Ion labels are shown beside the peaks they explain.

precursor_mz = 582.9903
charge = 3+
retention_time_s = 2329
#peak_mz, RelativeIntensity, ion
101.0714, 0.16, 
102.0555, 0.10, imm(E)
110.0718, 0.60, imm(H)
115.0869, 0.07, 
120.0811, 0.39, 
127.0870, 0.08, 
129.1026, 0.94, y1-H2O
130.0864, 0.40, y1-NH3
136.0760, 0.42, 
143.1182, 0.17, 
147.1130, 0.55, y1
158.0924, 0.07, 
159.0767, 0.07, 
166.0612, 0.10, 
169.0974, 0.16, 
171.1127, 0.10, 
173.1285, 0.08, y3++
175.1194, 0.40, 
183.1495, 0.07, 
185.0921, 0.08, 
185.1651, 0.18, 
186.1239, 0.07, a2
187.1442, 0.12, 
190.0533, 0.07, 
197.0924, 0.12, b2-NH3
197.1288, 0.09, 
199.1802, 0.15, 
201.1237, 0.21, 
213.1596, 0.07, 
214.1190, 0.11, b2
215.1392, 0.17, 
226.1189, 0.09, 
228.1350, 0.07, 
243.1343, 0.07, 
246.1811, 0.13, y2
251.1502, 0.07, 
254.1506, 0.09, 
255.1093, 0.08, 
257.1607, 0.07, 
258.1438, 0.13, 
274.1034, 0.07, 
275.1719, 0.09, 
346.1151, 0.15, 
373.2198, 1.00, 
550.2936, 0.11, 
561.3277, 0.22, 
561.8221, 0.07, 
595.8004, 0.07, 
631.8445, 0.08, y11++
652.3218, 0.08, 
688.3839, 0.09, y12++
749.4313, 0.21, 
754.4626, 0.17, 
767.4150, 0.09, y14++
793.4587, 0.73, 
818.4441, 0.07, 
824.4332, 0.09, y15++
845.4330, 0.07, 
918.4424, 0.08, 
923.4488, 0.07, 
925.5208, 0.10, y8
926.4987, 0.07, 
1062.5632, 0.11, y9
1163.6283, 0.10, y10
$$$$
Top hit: VNGTLVTHSNHLEVVK (0.99)
Mods: none
Formula: C76H127N23O24
Mass error: +3.8 ppm
Intensity explained: 34%
Protein's organism: Homo sapiens
Precursor neutral mass: 1745.949 Da
Order not shown by the fragments: G3-T4, S9-E13

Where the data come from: Sample organism: Homo sapiens. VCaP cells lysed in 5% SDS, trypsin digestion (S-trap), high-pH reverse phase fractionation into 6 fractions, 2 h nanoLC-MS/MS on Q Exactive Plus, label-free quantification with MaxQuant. Recorded for this sample: strain: VCaP; material: prostate cancer cell line. Digested with trypsin. The measurements used Q Exactive Plus as the mass spectrometer and HCD for fragmentation.